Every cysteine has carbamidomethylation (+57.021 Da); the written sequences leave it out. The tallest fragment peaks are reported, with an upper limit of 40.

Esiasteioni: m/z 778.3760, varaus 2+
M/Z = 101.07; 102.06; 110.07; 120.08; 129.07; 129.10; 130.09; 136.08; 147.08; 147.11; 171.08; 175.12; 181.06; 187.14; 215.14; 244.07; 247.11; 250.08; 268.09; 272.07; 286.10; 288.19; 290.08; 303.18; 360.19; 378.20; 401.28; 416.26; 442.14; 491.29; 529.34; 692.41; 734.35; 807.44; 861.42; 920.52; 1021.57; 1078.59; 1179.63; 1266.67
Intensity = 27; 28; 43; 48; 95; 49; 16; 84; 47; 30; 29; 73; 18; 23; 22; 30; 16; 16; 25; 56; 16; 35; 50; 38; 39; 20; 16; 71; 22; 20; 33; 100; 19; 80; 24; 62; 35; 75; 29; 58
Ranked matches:
  ECSTGTLDYILQR, 0.99
Mods: only the fixed ones
Chemical formula: C65H106N18O24S
Monoisotopic mass: 1554.7348 Da
Precursor error: +1.7 ppm
Organism: Homo sapiens
Neutral mass: 1554.737 Da
Order not shown by the fragments: E1-C2
Assignments: {"101.07": "imm(Q)", "102.06": "a1", "136.08": "imm(Y)", "175.12": "y1", "187.14": "TL-CO internal", "215.14": "TL internal", "272.07": "b2-H2O", "290.08": "b2", "303.18": "y2", "416.26": "y3", "529.34": "y4", "692.41": "y5", "807.44": "y6", "920.52": "y7", "1021.57": "y8", "1078.59": "y9", "1179.63": "y10", "1266.67": "y11"}

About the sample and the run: Sample species: Homo sapiens. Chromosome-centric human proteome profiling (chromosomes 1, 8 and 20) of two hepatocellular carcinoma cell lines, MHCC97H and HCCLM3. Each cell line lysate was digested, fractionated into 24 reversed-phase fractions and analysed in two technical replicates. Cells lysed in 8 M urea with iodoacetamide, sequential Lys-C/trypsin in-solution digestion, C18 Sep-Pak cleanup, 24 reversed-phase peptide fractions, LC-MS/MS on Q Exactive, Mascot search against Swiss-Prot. Sample details: run type: fraction series; strain: MHCC97H; material: cells; health: hepatocellular carcinoma; method: Q Exactive, data-dependent LC-MS/MS. The fragments were produced by HCD.